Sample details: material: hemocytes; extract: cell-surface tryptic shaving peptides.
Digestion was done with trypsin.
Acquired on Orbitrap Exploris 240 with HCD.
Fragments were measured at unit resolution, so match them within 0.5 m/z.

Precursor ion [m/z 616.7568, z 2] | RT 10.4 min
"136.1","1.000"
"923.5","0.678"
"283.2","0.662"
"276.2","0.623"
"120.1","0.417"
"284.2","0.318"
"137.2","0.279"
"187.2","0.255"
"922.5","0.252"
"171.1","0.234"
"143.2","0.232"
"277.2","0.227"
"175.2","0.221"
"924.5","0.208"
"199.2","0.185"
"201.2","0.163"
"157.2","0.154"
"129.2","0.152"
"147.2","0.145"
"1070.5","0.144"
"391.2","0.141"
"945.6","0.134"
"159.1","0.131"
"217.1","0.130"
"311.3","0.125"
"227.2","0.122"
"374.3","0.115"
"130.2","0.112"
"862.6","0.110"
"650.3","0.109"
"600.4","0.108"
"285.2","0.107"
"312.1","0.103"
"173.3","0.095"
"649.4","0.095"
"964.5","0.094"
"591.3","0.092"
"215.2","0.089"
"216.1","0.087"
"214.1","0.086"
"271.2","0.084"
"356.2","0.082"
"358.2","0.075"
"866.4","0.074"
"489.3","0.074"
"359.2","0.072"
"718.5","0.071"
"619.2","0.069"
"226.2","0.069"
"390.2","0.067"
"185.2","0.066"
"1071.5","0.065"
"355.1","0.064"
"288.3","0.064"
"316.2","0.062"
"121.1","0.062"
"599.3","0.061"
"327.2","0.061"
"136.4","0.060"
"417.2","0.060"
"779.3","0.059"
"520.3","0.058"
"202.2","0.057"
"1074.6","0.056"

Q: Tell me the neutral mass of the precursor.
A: With 1.00728 as the proton mass, (m/z − 1.00728) × 2 = 1231.499 Da.

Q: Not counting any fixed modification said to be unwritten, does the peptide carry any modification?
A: No, none.

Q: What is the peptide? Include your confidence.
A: YFGSEEEDTR
Certainty: 0.99

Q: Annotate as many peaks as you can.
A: 120.1 (imm F) | 157.2 (y1-H2O) | 175.2 (y1) | 276.2 (y2) | 283.2 (a2) | 311.3 (b2) | 316.2 (y5-H2O^2) | 374.3 (y3-NH3) | 391.2 (y3) | 520.3 (y4) | 649.4 (y5) | 922.5 (y8)